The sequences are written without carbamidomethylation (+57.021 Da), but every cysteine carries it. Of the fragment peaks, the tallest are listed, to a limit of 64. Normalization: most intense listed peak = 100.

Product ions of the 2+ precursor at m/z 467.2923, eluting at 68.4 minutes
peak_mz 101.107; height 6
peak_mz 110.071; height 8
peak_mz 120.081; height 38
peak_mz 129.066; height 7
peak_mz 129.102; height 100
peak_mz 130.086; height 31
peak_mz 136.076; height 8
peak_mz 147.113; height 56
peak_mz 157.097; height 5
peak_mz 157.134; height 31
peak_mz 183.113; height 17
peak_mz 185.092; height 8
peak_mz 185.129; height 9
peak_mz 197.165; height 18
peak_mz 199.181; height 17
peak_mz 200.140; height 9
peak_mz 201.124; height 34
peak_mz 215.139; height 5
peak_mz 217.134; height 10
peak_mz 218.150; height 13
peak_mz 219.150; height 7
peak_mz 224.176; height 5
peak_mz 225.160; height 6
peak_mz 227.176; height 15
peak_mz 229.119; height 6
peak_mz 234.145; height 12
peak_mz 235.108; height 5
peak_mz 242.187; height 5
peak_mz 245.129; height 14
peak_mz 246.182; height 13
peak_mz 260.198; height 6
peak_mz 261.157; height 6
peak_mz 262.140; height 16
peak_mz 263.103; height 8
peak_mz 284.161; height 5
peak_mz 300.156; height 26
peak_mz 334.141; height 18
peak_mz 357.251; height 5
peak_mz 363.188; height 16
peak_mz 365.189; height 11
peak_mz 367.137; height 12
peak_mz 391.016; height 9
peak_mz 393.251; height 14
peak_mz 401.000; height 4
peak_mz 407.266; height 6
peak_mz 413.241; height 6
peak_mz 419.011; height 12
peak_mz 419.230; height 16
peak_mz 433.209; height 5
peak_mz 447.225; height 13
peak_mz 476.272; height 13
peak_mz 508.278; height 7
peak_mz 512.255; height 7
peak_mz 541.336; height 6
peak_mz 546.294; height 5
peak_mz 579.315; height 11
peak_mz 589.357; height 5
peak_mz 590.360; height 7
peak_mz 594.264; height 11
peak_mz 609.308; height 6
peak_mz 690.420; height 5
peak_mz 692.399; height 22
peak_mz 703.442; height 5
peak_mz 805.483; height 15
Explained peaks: 147.113 is y1 +K, 246.182 is y2 +V, 393.251 is y3 +F, 508.278 is y4 +D, 579.315 is y5 +A, 692.399 is y6 +L, 805.483 is y7 +L, 242.187 is b2 +KL, 541.336 is b5 +LAD, 129.102 is y1-H2O, 130.086 is y1-NH3, 224.176 is b2-H2O, 225.160 is b2-NH3, 101.107 is a1, 300.156 is int LAD, 334.141 is int ADF, 413.241 is int LLAD, 433.209 is int ADFV, 447.225 is int LADF, 120.081 is imm(F)
Candidate: KLLADFVK, probability 0.99
Modifications: none
Formula: C45H76N10O11
Calculated monoisotopic mass: 932.5695 Da
Precursor error: +0.6 ppm
Matched intensity: 47%
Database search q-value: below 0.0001
Protein: Lipoprotein (HMPREF0397_1998, D5RFL3)
Residues: 181-188
Measured neutral mass: 932.570 Da
Order not shown by the fragments: none

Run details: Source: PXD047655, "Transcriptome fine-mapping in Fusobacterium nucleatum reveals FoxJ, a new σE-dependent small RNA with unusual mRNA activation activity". The sample under study is from Fusobacterium nucleatum subsp. nucleatum ATCC 23726. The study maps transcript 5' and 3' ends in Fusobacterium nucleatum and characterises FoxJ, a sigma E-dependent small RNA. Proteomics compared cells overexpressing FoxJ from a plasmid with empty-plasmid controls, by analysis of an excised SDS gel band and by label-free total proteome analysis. Peptides were produced with trypsin as the protease. Fragment spectra were generated by HCD and measured on Orbitrap Fusion.